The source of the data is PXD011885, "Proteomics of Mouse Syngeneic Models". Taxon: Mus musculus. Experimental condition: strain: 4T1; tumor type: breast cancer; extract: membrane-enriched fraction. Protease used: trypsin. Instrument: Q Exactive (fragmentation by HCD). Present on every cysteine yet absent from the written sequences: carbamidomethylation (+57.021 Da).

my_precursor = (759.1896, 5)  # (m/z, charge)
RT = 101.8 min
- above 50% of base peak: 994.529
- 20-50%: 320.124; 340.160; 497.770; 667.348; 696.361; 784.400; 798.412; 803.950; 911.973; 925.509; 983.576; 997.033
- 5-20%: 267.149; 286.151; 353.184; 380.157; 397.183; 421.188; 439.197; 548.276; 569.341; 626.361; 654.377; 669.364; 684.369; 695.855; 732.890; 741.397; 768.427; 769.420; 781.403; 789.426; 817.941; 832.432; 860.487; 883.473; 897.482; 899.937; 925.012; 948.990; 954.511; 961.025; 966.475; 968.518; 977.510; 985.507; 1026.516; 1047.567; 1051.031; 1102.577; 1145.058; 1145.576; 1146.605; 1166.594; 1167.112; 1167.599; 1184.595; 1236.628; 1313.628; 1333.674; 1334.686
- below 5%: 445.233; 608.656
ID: GDFFPPERPQQLPHGLGGIGMGLGPGGQPIDANHLSK (90%)
Chemical formula: C169H259N49O49S
Calculated mass: 3790.9002 Da
Mass error: +3.0 ppm
Matched intensity: 40%
Cleavages seen: 10 of 36
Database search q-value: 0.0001
Species: Mus musculus
Measured neutral mass: 3790.912 Da
Order not fixed by the main ion series: G1-F3, F4-G20, M21-G22, G26-Q28, A32-K37
Ions assigned: 669.364 (y6), 784.400 (y7), 897.482 (y8), 994.529 (y9), 497.770 (y9++), 1236.628 (y12), 1333.674 (y13), 667.348 (y13++), 445.233 (y13+++), 695.855 (y14++), 320.124 (b3), 1051.031 (b20++), 1145.058 (b22++), 977.510 (y9-NH3), 899.937 (b16-H2O++), 340.160 (internal-PGGQ), 696.361 (y14++ isotope), 1334.686 (y13 isotope)